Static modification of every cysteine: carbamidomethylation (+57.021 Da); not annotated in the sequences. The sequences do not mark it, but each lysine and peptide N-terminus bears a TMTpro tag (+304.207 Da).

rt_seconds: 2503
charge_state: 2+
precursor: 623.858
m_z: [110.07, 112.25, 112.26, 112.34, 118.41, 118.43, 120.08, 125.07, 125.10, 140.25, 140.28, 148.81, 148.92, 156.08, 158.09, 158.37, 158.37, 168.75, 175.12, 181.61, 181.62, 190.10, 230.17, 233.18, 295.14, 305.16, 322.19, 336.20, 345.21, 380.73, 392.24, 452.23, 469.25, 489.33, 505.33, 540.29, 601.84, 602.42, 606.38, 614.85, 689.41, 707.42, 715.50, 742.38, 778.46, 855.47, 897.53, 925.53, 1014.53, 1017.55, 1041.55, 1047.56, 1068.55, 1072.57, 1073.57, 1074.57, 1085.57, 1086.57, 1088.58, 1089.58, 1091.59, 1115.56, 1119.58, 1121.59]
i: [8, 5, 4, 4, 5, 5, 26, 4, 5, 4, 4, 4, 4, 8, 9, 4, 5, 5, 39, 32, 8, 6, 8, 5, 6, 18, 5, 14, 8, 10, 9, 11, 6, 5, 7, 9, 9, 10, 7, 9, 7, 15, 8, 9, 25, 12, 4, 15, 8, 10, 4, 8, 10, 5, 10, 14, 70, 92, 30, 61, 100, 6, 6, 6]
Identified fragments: 175.12 y1 +R | 322.19 y2 +F | 469.25 y3 +F | 540.29 y4 +A | 742.38 y6 +TT | 855.47 y7 +L | 392.24 b1 +S | 505.33 b2 +L | 606.38 b3 +T | 707.42 b4 +T | 778.46 b5 +A | 925.53 b6 +F | 158.09 y1-17 | 305.16 y2-17 | 452.23 y3-17 | 689.41 b4-18 | 897.53 a6 | 614.85 precursor-18^2 | 120.08 imm. F
Ranked matches: {"SLTTAFFR": 0.99}
Mods: only the fixed ones | Matched intensity: 27% | Measured neutral mass: 1245.701 Da | Residues the ladder does not order: none

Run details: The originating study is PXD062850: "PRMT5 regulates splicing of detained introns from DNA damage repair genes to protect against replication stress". Organism(s): Homo sapiens. Sample details: material: Merkel cell carcinoma cells. Protease used: trypsin. Acquired on Orbitrap Eclipse with HCD.